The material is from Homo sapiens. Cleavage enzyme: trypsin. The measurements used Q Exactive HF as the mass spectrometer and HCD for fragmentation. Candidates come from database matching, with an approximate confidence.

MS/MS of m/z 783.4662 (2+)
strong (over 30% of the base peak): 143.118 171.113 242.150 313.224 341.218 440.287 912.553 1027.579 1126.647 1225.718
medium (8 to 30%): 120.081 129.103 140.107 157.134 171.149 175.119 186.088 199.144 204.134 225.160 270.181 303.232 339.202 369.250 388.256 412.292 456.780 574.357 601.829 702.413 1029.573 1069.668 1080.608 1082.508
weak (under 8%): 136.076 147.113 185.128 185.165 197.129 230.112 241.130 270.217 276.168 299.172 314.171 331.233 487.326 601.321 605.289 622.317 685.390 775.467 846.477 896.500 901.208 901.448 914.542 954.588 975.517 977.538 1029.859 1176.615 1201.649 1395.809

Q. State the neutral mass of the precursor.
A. 1564.918 Da, calculated as (m/z − 1.00728) × 2.

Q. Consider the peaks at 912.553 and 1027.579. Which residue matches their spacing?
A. Between the peaks lies a gap of 115.026, matching aspartate (D), for which the residue mass is 115.027.

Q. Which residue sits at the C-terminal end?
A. K, lysine.

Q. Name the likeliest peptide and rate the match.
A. AVAVVVDPIQSVK[+56.0262]GK
How sure: strong
Also possible: nothing close

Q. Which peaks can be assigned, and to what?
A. 129.103: y1-H2O; 143.118: a2; 147.113: y1; 171.113: b2; 171.149: internal VV-CO; 199.144: internal VV; 204.134: y2; 242.150: b3; 270.181: internal VAV; 313.224: a4; 314.171: internal VVD; 339.202: internal PIQ; 341.218: b4; 369.250: internal VAVV; 388.256: y3; 412.292: a5; 440.287: b5; 456.780: y8 2+; 487.326: y4; 574.357: y5; 685.390: y6-NH3; 702.413: y6; 912.553: y8; 1027.579: y9; 1126.647: y10; 1225.718: y11

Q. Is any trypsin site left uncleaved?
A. No.

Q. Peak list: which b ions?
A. b2, b3, b4 and b5.